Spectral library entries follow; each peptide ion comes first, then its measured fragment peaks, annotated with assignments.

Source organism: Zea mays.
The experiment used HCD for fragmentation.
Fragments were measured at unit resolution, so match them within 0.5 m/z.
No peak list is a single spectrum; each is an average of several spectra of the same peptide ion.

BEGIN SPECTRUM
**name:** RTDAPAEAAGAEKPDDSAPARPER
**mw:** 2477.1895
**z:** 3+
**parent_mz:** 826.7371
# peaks
1. Mz 129.13 int 0.14 id a1
2. Mz 171.02 int 0.12
3. Mz 175.15 int 0.17 id y1
4. Mz 183.08 int 0.24
5. Mz 199.11 int 0.18
6. Mz 200.03 int 0.26
7. Mz 201.16 int 0.12
8. Mz 362.22 int 0.08
9. Mz 373.25 int 0.19 id b3
10. Mz 388.44 int 0.23
11. Mz 389.35 int 0.17
12. Mz 401.23 int 0.10 id y3
13. Mz 442.40 int 0.40 id b9++ or y8++
14. Mz 472.29 int 0.09
15. Mz 487.51 int 0.42
16. Mz 488.53 int 0.31
17. Mz 499.83 int 0.30 id y9++
18. Mz 510.02 int 0.32
19. Mz 605.99 int 0.10 id y11++
20. Mz 617.56 int 0.21
21. Mz 626.03 int 0.12 id b13-H2O++
22. Mz 669.98 int 0.16 id y12++
23. Mz 671.02 int 0.09
24. Mz 696.47 int 0.09
25. Mz 713.37 int 0.08 id a7
26. Mz 731.53 int 0.20
27. Mz 741.52 int 0.09
28. Mz 744.39 int 0.08
29. Mz 775.41 int 0.32
30. Mz 776.51 int 0.28
31. Mz 777.41 int 0.19
32. Mz 778.46 int 0.16
33. Mz 784.53 int 0.08
34. Mz 795.12 int 0.16
35. Mz 802.58 int 0.16
36. Mz 803.66 int 0.09
37. Mz 809.41 int 0.10
38. Mz 812.54 int 0.09 id b8
39. Mz 821.11 int 0.70 id precursor-H2O+++
40. Mz 821.78 int 0.21
41. Mz 833.48 int 0.18
42. Mz 834.46 int 0.23
43. Mz 835.48 int 0.09
44. Mz 883.54 int 0.13 id y8 or b9
45. Mz 939.46 int 0.09
46. Mz 940.46 int 0.15 id b10
47. Mz 973.50 int 0.39
48. Mz 974.51 int 0.56
49. Mz 975.51 int 0.49
50. Mz 976.51 int 0.31
51. Mz 977.55 int 0.13
52. Mz 1018.55 int 0.34
53. Mz 1019.62 int 0.09
54. Mz 1053.80 int 0.24 id y21++
55. Mz 1140.58 int 0.12 id b12
56. Mz 1152.85 int 0.16 id b23++ or y23-H2O++
57. Mz 1268.63 int 0.12 id b13
58. Mz 1269.57 int 0.12
59. Mz 1303.65 int 0.41
60. Mz 1304.68 int 1.00
61. Mz 1305.68 int 0.87
62. Mz 1306.66 int 0.40
63. Mz 1307.65 int 0.13
64. Mz 1595.83 int 0.11 id y15 or b16
END SPECTRUM
Estimated confidence: high, 99%

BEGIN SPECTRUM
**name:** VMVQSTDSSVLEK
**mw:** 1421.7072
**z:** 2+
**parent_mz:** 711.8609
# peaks
1. Mz 129.40 int 0.15
2. Mz 130.22 int 0.08
3. Mz 136.06 int 0.10
4. Mz 147.17 int 0.16 id y1
5. Mz 155.10 int 0.54
6. Mz 201.22 int 0.05
7. Mz 203.17 int 1.00 id a2
8. Mz 204.21 int 0.08
9. Mz 211.14 int 0.08
10. Mz 228.14 int 0.24
11. Mz 230.22 int 0.06
12. Mz 231.17 int 0.88 id b2
13. Mz 232.20 int 0.09
14. Mz 258.16 int 0.11 id y2-H2O
15. Mz 276.22 int 0.09 id y2
16. Mz 306.24 int 0.06
17. Mz 330.24 int 0.09 id b3
18. Mz 359.23 int 0.07
19. Mz 389.29 int 0.26 id y3
20. Mz 415.18 int 0.06
21. Mz 472.41 int 0.06
22. Mz 473.52 int 0.06
23. Mz 488.42 int 0.09 id y4
24. Mz 502.26 int 0.08
25. Mz 529.45 int 0.06
26. Mz 538.50 int 0.22 id y10-H2O++
27. Mz 541.33 int 0.07
28. Mz 547.27 int 0.06 id y10++
29. Mz 559.45 int 0.08
30. Mz 575.36 int 0.09 id y5
31. Mz 579.36 int 0.07
32. Mz 588.59 int 0.08
33. Mz 605.43 int 0.06
34. Mz 658.43 int 0.11
35. Mz 662.48 int 0.24 id y6
36. Mz 663.46 int 0.05 id y6 M+1
37. Mz 670.36 int 0.07
38. Mz 679.63 int 0.07
39. Mz 687.40 int 0.06
40. Mz 716.40 int 0.06
41. Mz 733.53 int 0.05
42. Mz 748.65 int 0.06
43. Mz 777.52 int 0.19 id y7
44. Mz 778.48 int 0.06 id y7 M+1
45. Mz 786.49 int 0.07
46. Mz 799.40 int 0.07
47. Mz 867.21 int 0.09
48. Mz 878.52 int 0.26 id y8
49. Mz 879.50 int 0.08 id y8 M+1
50. Mz 929.53 int 0.06
51. Mz 945.63 int 0.08
52. Mz 946.63 int 0.09
53. Mz 947.62 int 0.10 id y9-H2O
54. Mz 965.58 int 0.91 id y9
55. Mz 966.50 int 0.29 id y9 M+1
56. Mz 1002.53 int 0.13
57. Mz 1003.53 int 0.19
58. Mz 1075.66 int 0.13 id y10-H2O
59. Mz 1076.58 int 0.37 id y10-NH3
60. Mz 1077.62 int 0.14 id y10-NH3 M+1
61. Mz 1093.61 int 0.32 id y10
62. Mz 1094.61 int 0.14 id y10 M+1
63. Mz 1192.64 int 0.32 id y11
64. Mz 1193.72 int 0.11 id y11 M+1
END SPECTRUM
Estimated confidence: high, 99%